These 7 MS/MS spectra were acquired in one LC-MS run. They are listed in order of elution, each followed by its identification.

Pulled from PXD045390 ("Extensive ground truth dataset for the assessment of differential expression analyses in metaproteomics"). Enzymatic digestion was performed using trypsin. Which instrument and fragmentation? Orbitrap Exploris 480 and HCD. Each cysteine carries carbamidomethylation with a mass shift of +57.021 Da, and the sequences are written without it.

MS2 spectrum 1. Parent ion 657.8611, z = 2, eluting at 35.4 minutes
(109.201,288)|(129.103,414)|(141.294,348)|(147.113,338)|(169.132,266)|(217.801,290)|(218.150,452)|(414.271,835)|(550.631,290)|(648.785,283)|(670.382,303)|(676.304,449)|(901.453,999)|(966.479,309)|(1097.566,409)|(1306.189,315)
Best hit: RFENEPKPVAK
Confidence in the match: 90%
Formula: C59H95N17O17
Share of listed intensity explained: 59%
Bonds covered: 4 of 10
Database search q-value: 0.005
Measured neutral mass: 1313.708 Da
Peak identities: 147.113 -> y1 | 218.150 -> y2 | 414.271 -> y4 | 676.304 -> b5 | 901.453 -> b7 | 1097.566 -> b9 | 129.103 -> y1-H2O

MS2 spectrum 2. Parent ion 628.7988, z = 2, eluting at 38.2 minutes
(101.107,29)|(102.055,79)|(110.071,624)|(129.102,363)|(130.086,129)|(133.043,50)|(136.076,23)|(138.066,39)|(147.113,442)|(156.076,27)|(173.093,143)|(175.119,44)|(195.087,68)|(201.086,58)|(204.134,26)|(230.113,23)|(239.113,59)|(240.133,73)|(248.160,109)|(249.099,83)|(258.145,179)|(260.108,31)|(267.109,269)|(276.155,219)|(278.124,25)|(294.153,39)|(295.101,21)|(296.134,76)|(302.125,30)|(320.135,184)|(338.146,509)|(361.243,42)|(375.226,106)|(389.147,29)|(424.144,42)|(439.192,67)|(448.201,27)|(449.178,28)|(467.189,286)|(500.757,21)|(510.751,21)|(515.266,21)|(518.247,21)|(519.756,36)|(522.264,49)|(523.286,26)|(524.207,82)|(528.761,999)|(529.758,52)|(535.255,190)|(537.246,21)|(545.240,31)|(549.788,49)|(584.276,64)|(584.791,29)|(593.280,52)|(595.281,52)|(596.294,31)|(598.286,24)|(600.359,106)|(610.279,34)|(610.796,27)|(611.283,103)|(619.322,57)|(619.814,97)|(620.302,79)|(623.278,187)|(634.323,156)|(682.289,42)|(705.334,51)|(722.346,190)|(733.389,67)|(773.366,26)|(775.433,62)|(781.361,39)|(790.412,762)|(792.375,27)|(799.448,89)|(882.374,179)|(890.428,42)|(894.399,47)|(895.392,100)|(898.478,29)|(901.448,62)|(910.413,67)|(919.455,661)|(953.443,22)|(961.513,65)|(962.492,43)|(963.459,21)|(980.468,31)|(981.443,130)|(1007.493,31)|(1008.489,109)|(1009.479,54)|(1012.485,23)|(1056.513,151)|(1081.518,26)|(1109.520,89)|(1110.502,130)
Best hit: AEHEGVVCVEK
Confidence in the match: 99%
Formula: C52H85N15O19S
Share of listed intensity explained: 73%
Bonds covered: 10 of 10
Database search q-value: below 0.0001
Measured neutral mass: 1255.583 Da
Peak identities: 147.113 -> y1 | 276.155 -> y2 | 375.226 -> y3 | 535.255 -> y4 | 634.323 -> y5 | 733.389 -> y6 | 790.412 -> y7 | 919.455 -> y8 | 1056.513 -> y9 | 528.761 -> y9^2 | 593.280 -> y10^2 | 201.086 -> b2 | 338.146 -> b3 | 467.189 -> b4 | 524.207 -> b5 | 623.278 -> b6 | 722.346 -> b7 | 882.374 -> b8 | 981.443 -> b9 | 129.102 -> y1-H2O | 130.086 -> y1-NH3 | 258.145 -> y2-H2O | 901.448 -> y8-H2O | 519.756 -> y9-H2O^2 | 584.276 -> y10-H2O^2 | 320.135 -> b3-H2O | 449.178 -> b4-H2O | 173.093 -> a2 | 439.192 -> a4 | 595.281 -> a6 | 239.113 -> internal-EH-CO | 249.099 -> internal-EH-H2O | 260.108 -> internal-VC | 267.109 -> internal-EH | 389.147 -> internal-CVE | 101.107 -> imm. K | 102.055 -> imm. E | 110.071 -> imm. H | 133.043 -> imm. C(cam)

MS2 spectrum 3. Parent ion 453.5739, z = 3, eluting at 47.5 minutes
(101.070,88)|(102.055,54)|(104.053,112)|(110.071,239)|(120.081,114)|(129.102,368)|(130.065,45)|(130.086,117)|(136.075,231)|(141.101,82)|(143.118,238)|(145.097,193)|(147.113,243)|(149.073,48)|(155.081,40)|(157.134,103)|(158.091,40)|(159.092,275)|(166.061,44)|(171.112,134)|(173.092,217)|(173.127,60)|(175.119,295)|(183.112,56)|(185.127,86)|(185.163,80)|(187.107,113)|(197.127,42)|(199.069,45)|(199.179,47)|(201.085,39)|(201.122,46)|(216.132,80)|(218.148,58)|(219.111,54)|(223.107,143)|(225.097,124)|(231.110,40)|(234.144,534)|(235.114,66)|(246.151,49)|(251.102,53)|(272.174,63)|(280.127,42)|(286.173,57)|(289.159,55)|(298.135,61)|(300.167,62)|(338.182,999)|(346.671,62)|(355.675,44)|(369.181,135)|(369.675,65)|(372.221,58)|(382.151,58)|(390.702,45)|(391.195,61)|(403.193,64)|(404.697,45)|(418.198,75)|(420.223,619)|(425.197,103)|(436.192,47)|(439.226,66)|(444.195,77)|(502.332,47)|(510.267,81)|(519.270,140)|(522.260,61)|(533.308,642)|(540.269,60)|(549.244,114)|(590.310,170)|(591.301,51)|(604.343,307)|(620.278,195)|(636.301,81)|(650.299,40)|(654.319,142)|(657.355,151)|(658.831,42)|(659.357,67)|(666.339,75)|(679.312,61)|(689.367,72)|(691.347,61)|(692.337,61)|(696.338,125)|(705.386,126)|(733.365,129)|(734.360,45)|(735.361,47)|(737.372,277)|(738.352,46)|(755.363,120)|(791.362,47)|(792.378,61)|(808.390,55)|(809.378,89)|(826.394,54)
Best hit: LSHTTNTALWSK
Confidence in the match: 99%
Formula: C60H95N17O19
Share of listed intensity explained: 50%
Bonds covered: 10 of 11
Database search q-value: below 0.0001
Measured neutral mass: 1357.700 Da
Peak identities: 147.113 -> y1 | 234.144 -> y2 | 420.223 -> y3 | 533.308 -> y4 | 604.343 -> y5 | 705.386 -> y6 | 201.122 -> b2 | 338.182 -> b3 | 439.226 -> b4 | 540.269 -> b5 | 654.319 -> b6 | 755.363 -> b7 | 826.394 -> b8 | 129.102 -> y1-H2O | 130.086 -> y1-NH3 | 216.132 -> y2-H2O | 403.193 -> y3-NH3 | 183.112 -> b2-H2O | 522.260 -> b5-H2O | 636.301 -> b6-H2O | 369.181 -> b7-H2O^2 | 369.675 -> b7-NH3^2 | 808.390 -> b8-H2O | 809.378 -> b8-NH3 | 404.697 -> b8-H2O^2 | 173.127 -> a2 | 157.134 -> internal-AL-CO | 185.127 -> internal-AL | 225.097 -> internal-SH | 110.071 -> imm. H | 159.092 -> imm. W
Another precursor seems to contribute: TALAMGADR [z=2] - 173.092 -> b2 | 175.119 -> y1 | 286.173 -> b3 | 549.244 -> y5 | 620.278 -> y6 | 733.365 -> y7

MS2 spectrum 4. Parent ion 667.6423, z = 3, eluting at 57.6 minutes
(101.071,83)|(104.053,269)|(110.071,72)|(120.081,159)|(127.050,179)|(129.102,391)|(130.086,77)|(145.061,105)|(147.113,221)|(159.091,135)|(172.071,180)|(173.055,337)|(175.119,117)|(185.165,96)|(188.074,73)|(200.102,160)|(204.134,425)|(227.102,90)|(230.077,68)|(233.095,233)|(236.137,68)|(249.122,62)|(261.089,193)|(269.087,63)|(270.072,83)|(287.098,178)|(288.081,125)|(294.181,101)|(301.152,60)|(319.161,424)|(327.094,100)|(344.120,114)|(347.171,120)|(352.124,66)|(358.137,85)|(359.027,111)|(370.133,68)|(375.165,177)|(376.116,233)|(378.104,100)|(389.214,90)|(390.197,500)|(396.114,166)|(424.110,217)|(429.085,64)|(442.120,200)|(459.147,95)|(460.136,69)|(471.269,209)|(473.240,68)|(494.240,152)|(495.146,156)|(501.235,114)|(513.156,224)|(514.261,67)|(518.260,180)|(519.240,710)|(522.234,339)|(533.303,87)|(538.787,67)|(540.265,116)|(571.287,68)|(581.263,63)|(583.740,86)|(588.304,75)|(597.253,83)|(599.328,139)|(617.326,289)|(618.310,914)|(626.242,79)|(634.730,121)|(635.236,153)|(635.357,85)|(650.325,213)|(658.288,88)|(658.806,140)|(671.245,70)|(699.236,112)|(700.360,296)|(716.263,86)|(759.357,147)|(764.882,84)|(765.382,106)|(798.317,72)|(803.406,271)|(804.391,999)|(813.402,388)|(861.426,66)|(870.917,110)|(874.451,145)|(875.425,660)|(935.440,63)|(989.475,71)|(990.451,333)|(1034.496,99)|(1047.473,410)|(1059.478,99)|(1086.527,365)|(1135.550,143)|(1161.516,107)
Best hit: MEDPEGGAKPQFDGAPAAGR
Confidence in the match: 99%
Formula: C84H129N25O30S
Share of listed intensity explained: 25%
Bonds covered: 12 of 19
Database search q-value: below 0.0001
Measured neutral mass: 1999.905 Da
Peak identities: 175.119 -> y1 | 471.269 -> y5 | 236.137 -> y5^2 | 599.328 -> y7 | 861.426 -> y9 | 989.475 -> y10 | 1086.527 -> y11 | 700.360 -> y15^2 | 764.882 -> y16^2 | 813.402 -> y17^2 | 870.917 -> y18^2 | 935.440 -> y19^2 | 261.089 -> b2 | 376.116 -> b3 | 716.263 -> b7 | 804.391 -> y17-H2O^2 | 233.095 -> a2 | 200.102 -> internal-AAG | 101.071 -> imm. Q | 104.053 -> imm. M | 120.081 -> imm. F | 765.382 -> y16^2 iso1

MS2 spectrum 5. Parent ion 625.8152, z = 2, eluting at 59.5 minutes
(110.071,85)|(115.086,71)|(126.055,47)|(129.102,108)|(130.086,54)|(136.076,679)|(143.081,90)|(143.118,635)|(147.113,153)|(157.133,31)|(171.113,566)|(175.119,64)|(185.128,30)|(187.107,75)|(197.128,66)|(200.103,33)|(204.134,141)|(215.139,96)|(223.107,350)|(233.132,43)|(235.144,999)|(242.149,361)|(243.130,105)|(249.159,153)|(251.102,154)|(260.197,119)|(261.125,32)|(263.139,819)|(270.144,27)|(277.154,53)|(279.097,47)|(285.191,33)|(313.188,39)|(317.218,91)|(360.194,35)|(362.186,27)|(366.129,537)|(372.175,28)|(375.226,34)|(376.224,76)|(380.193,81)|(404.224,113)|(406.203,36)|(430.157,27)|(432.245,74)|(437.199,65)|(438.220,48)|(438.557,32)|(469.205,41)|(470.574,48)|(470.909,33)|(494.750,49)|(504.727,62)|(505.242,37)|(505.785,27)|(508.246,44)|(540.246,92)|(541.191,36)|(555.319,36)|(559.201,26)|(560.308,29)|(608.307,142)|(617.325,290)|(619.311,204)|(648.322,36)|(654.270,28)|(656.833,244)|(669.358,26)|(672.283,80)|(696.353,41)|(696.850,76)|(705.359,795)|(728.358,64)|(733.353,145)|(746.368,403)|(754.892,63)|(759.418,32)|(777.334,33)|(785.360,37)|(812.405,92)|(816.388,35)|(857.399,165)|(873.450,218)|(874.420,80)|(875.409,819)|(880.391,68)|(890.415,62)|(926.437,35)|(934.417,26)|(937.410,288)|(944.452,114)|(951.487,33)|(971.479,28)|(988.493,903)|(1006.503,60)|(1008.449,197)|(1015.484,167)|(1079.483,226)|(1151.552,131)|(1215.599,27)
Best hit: VYIEEGQDIGK
Confidence in the match: 99%
Formula: C55H87N13O20
Share of listed intensity explained: 43%
Bonds covered: 10 of 10
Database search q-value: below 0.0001
Measured neutral mass: 1249.616 Da
Peak identities: 147.113 -> y1 | 204.134 -> y2 | 317.218 -> y3 | 432.245 -> y4 | 560.308 -> y5 | 617.325 -> y6 | 746.368 -> y7 | 875.409 -> y8 | 988.493 -> y9 | 494.750 -> y9^2 | 1151.552 -> y10 | 263.139 -> b2 | 376.224 -> b3 | 934.417 -> b8 | 129.102 -> y1-H2O | 130.086 -> y1-NH3 | 187.107 -> y2-NH3 | 728.358 -> y7-H2O | 857.399 -> y8-H2O | 235.144 -> a2 | 249.159 -> internal-YI-CO | 277.154 -> internal-YI | 372.175 -> internal-IEE | 430.157 -> internal-EGQD | 136.076 -> imm. Y
Another precursor seems to contribute: AVAAGM(ox)NPM(ox)DLK [z=2] - 171.113 -> b2 | 242.149 -> b3 | 260.197 -> y2 | 313.188 -> b4 | 375.226 -> y3 | 619.311 -> y5 | 733.353 -> y6 | 880.391 -> y7 | 937.410 -> y8 | 1008.449 -> y9 | 1079.483 -> y10

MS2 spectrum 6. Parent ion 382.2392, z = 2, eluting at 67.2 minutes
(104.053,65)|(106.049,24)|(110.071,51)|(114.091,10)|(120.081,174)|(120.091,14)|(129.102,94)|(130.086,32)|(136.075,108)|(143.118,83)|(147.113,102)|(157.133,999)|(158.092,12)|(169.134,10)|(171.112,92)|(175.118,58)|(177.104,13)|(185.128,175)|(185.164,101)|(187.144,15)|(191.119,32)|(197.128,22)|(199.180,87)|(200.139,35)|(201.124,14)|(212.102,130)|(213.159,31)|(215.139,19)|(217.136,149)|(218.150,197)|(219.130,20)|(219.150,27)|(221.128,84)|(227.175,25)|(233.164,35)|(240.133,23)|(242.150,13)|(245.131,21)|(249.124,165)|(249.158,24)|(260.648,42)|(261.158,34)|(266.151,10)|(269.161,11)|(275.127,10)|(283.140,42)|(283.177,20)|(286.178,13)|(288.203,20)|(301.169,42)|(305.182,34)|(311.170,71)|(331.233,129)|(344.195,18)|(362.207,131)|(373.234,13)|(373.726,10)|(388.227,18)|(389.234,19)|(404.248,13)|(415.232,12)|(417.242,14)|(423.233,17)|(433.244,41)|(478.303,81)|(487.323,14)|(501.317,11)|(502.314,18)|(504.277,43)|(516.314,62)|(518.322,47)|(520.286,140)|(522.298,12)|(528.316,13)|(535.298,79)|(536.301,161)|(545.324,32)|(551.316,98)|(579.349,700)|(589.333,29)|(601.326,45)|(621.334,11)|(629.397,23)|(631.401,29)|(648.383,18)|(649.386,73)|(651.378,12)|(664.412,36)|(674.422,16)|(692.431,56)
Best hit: AITFLAK
Confidence in the match: 99%
Formula: C37H62N8O9
Share of listed intensity explained: 57%
Bonds covered: 6 of 6
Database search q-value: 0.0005
Measured neutral mass: 762.464 Da
Peak identities: 147.113 -> y1 | 218.150 -> y2 | 331.233 -> y3 | 478.303 -> y4 | 579.349 -> y5 | 692.431 -> y6 | 185.128 -> b2 | 286.178 -> b3 | 433.244 -> b4 | 129.102 -> y1-H2O | 130.086 -> y1-NH3 | 200.139 -> y2-H2O | 201.124 -> y2-NH3 | 674.422 -> y6-H2O | 415.232 -> b4-H2O | 528.316 -> b5-H2O | 157.133 -> a2 | 373.234 -> prec-H2O^2 | 373.726 -> prec-NH3^2 | 187.144 -> internal-IT-CO | 197.128 -> internal-IT-H2O | 215.139 -> internal-IT | 221.128 -> internal-TF-CO | 233.164 -> internal-FL-CO | 249.124 -> internal-TF | 261.158 -> internal-FL | 344.195 -> internal-ITF-H2O | 362.207 -> internal-ITF | 120.081 -> imm. F

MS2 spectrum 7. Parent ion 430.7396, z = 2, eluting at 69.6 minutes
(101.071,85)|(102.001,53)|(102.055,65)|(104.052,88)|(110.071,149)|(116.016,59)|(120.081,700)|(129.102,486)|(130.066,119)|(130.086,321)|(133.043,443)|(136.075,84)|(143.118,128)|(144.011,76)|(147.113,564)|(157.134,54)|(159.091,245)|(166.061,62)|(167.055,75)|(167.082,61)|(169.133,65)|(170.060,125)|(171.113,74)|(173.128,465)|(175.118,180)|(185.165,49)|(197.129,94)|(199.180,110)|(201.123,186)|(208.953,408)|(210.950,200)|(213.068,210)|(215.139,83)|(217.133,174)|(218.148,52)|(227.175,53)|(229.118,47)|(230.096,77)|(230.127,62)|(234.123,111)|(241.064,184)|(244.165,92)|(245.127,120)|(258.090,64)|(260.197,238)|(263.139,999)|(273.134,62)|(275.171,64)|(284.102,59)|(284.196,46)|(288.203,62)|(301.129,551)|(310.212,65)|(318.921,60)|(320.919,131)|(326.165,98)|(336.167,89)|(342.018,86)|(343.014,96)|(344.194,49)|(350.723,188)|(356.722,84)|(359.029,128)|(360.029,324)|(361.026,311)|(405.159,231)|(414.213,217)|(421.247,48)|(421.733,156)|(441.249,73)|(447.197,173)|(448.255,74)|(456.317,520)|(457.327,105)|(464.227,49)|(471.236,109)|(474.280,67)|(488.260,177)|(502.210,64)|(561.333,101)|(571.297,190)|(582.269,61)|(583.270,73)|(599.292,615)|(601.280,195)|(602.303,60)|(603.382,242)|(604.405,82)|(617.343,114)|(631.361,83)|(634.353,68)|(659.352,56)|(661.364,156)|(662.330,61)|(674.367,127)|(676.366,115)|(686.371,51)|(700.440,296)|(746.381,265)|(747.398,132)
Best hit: CPFPVIK
Confidence in the match: 99%
Formula: C41H65N9O9S
Share of listed intensity explained: 31%
Bonds covered: 6 of 6
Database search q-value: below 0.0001
Measured neutral mass: 859.465 Da
Peak identities: 147.113 -> y1 | 260.197 -> y2 | 456.317 -> y4 | 603.382 -> y5 | 700.440 -> y6 | 350.723 -> y6^2 | 258.090 -> b2 | 405.159 -> b3 | 502.210 -> b4 | 601.280 -> b5 | 129.102 -> y1-H2O | 130.086 -> y1-NH3 | 583.270 -> b5-H2O | 133.043 -> a1 | 230.096 -> a2 | 421.733 -> prec-H2O^2 | 310.212 -> internal-PVI | 344.194 -> internal-FPV | 441.249 -> internal-PFPV | 120.081 -> imm. F